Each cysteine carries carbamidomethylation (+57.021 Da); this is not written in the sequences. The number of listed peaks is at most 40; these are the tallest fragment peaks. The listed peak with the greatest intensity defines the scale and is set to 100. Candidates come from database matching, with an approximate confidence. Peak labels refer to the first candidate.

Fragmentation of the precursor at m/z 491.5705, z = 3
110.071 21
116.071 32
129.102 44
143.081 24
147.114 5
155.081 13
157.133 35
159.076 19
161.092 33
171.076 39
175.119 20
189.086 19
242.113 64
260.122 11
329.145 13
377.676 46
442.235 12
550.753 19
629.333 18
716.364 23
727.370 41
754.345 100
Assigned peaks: y1 (147.11); y6(2+) (329.15); y7 (754.35); y7(2+) (377.68); y11(2+) (550.75); b2 (189.09); b3 (260.12); y1-H2O (129.10); b2-H2O (171.08); b3-H2O (242.11); b5-H2O (442.24); a2 (161.09); internal PG (155.08); internal GT (159.08); H immonium (110.07)
Ranked matches:
* STAISGTTPGDHNSK (prob. 90%)
PTMs: none | Chemical formula: C59H97N19O25 | Theoretical neutral mass: 1471.6903 Da | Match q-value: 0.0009 | Protein match: Glycine-rich protein (PP_2172, Q88KW7) | Residues: 119-133

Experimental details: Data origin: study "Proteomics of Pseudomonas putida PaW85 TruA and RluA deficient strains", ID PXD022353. Organism(s): Pseudomonas putida KT2440. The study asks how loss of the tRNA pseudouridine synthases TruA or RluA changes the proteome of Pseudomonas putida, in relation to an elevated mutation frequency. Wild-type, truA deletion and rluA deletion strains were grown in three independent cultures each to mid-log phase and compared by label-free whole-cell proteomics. Sample conditions: strain: PaW85 (KT2440 isogenic); material: whole cells; genotype: rluA deletion; medium: M9 glucose + casamino acids; time: mid-log phase. The protein sample was treated with trypsin for digestion. Run on LTQ Orbitrap XL.